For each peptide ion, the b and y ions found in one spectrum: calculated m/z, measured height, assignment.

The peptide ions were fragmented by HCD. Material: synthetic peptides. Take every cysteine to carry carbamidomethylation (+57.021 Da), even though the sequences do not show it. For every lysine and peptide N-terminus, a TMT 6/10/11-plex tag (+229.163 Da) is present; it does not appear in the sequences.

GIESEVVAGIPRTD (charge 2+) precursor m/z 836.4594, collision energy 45
x=134.045 y=2 "y1";
x=235.092 y=6 "y2";
x=287.192 y=78 "b1";
x=391.194 y=3 "y3";
x=400.276 y=29 "b2";
x=488.246 y=39 "y4";
x=529.318 y=40 "b3";
x=601.330 y=3 "y5";
x=616.350 y=24 "b4";
x=658.352 y=11 "y6";
x=719.417 y=1 "b12^2";
x=729.389 y=10 "y7";
x=745.393 y=100 "b5";
x=828.457 y=9 "y8";
x=844.461 y=59 "b6";
x=927.526 y=12 "y9";
x=943.530 y=22 "b7";
x=1014.567 y=12 "b8";
x=1056.568 y=3 "y10";
x=1071.588 y=16 "b9";
x=1143.600 y=8 "y11";
x=1184.672 y=2 "b10";
x=1272.643 y=4 "y12"

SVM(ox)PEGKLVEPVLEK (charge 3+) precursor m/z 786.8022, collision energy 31
x=317.202 y=12 "b1";
x=376.276 y=28 "y1";
x=407.765 y=5 "y5^2";
x=416.271 y=20 "b2";
x=505.318 y=12 "y2";
x=563.306 y=20 "b3";
x=602.344 y=14 "b7^2";
x=618.402 y=20 "y3";
x=658.886 y=26 "b8^2";
x=708.420 y=40 "b9^2";
x=717.471 y=4 "y4";
x=756.992 y=3 "y9^2";
x=772.942 y=89 "b10^2";
x=785.503 y=32 "y10^2";
x=789.401 y=8 "b5";
x=814.524 y=100 "y5";
x=821.468 y=4 "b11^2";
x=871.002 y=12 "b12^2";
x=898.550 y=48 "y12^2";
x=927.544 y=10 "b13^2";
x=943.566 y=35 "y6";
x=972.068 y=13 "y13^2";
x=992.065 y=11 "b14^2";
x=1021.602 y=6 "y14^2";
x=1042.635 y=19 "y7";
x=1155.719 y=13 "y8";
x=1544.876 y=3 "b10"

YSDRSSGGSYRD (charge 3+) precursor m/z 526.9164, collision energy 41
x=134.045 y=9 "y1";
x=290.146 y=6 "y2";
x=376.200 y=21 "b4^2";
x=393.234 y=30 "b1";
x=453.209 y=12 "y3";
x=480.266 y=28 "b2";
x=492.728 y=42 "y9^2";
x=520.254 y=20 "b8^2";
x=540.241 y=16 "y4";
x=563.770 y=41 "b9^2";
x=593.758 y=10 "y11^2";
x=595.292 y=100 "b3";
x=597.263 y=30 "y5";
x=645.302 y=22 "b10^2";
x=654.284 y=99 "y6";
x=741.316 y=55 "y7";
x=828.348 y=62 "y8";
x=1126.533 y=7 "b9"

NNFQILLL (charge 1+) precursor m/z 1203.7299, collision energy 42
x=344.213 y=76 "b1";
x=458.256 y=100 "b2";
x=605.324 y=76 "b3";
x=733.383 y=72 "b4";
x=846.467 y=7 "b5"

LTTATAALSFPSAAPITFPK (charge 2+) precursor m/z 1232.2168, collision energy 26
x=343.254 y=10 "b1";
x=376.276 y=3 "y1";
x=444.302 y=4 "b2";
x=473.328 y=100 "y2";
x=545.350 y=6 "b3";
x=616.387 y=15 "b4";
x=620.397 y=22 "y3";
x=717.434 y=17 "b5";
x=721.445 y=28 "y4";
x=788.472 y=28 "b6";
x=859.509 y=40 "b7";
x=931.581 y=68 "y6";
x=972.593 y=66 "b8";
x=1002.619 y=22 "y7";
x=1059.625 y=47 "b9";
x=1073.656 y=5 "y8";
x=1160.688 y=3 "y9";
x=1206.693 y=33 "b10";
x=1257.740 y=93 "y10";
x=1404.809 y=21 "y11";
x=1461.815 y=5 "b13";
x=1491.841 y=20 "y12";
x=1532.852 y=19 "b14";
x=1604.925 y=8 "y13";
x=1675.962 y=4 "y14";
x=1742.989 y=2 "b16";
x=1991.105 y=4 "b18"

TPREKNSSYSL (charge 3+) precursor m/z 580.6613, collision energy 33
x=132.102 y=44 "y1";
x=219.134 y=100 "y2";
x=292.690 y=22 "b3^2";
x=331.218 y=37 "b1";
x=357.211 y=15 "b4^2";
x=382.197 y=10 "y3";
x=514.285 y=5 "y7^2";
x=679.893 y=24 "b8^2";
x=705.383 y=68 "y10^2";
x=761.425 y=39 "b9^2";
x=804.941 y=32 "b10^2"

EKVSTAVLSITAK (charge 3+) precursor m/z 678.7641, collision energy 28
x=274.684 y=1 "y3^2";
x=331.226 y=2 "y4^2";
x=358.739 y=1 "b2^2";
x=376.276 y=19 "y1";
x=408.273 y=4 "b3^2";
x=447.313 y=32 "y2";
x=451.789 y=4 "b4^2";
x=502.313 y=7 "b5^2";
x=537.832 y=37 "b6^2";
x=548.361 y=69 "y3";
x=587.366 y=92 "b7^2";
x=643.908 y=100 "b8^2";
x=661.445 y=25 "y4";
x=687.424 y=74 "b9^2";
x=743.966 y=21 "b10^2";
x=748.477 y=46 "y5";
x=794.490 y=22 "b11^2";
x=830.008 y=4 "b12^2";
x=838.540 y=1 "y12^2";
x=861.561 y=19 "y6";
x=960.629 y=3 "y7";
x=1031.666 y=2 "y8";
x=1074.656 y=2 "b6";
x=1173.724 y=3 "b7";
x=1286.808 y=1 "b8"

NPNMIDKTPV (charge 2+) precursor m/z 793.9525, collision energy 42
x=215.139 y=15 "y2";
x=344.213 y=100 "b1";
x=441.266 y=9 "b2";
x=555.309 y=25 "b3";
x=636.363 y=10 "b7^2";
x=673.445 y=24 "y4";
x=686.349 y=25 "b4";
x=686.887 y=5 "b8^2";
x=788.472 y=11 "y5";
x=799.433 y=10 "b5";
x=901.556 y=4 "y6";
x=914.460 y=28 "b6";
x=1032.596 y=3 "y7";
x=1243.692 y=6 "y9"

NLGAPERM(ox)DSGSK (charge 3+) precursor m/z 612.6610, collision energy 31
x=344.213 y=18 "b1";
x=376.276 y=14 "y1";
x=457.297 y=16 "b2";
x=463.308 y=8 "y2";
x=484.280 y=30 "b7^2";
x=513.266 y=31 "y7^2";
x=514.319 y=12 "b3";
x=520.329 y=26 "y3";
x=557.797 y=7 "b8^2";
x=585.356 y=68 "b4";
x=607.361 y=100 "y4";
x=615.311 y=79 "b9^2";
x=626.314 y=12 "y9^2";
x=690.343 y=18 "y11^2";
x=722.388 y=24 "y5";
x=746.885 y=14 "y12^2";
x=811.451 y=28 "b6";
x=869.424 y=9 "y6"

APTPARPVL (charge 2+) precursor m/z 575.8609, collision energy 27
x=231.170 y=2 "y2";
x=301.207 y=100 "b1";
x=328.223 y=17 "y3";
x=398.260 y=5 "b2";
x=412.253 y=74 "b6^2";
x=425.761 y=2 "y8^2";
x=460.779 y=2 "b7^2";
x=499.308 y=13 "b3";
x=510.314 y=24 "b8^2";
x=555.361 y=2 "y5";
x=652.414 y=6 "y6";
x=667.398 y=6 "b5";
x=753.462 y=2 "y7";
x=823.499 y=3 "b6";
x=850.515 y=70 "y8"

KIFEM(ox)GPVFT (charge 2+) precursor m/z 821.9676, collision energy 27
x=267.134 y=6 "y2";
x=463.255 y=4 "y4";
x=520.277 y=3 "y5";
x=562.333 y=7 "b5^2";
x=587.428 y=5 "b1";
x=590.844 y=16 "b6^2";
x=639.370 y=8 "b7^2";
x=667.312 y=2 "y6";
x=688.904 y=100 "b8^2";
x=700.512 y=3 "b2";
x=762.438 y=68 "b9^2";
x=847.581 y=3 "b3";
x=976.623 y=5 "b4";
x=1123.659 y=4 "b5";
x=1180.680 y=4 "b6";
x=1376.801 y=2 "b8"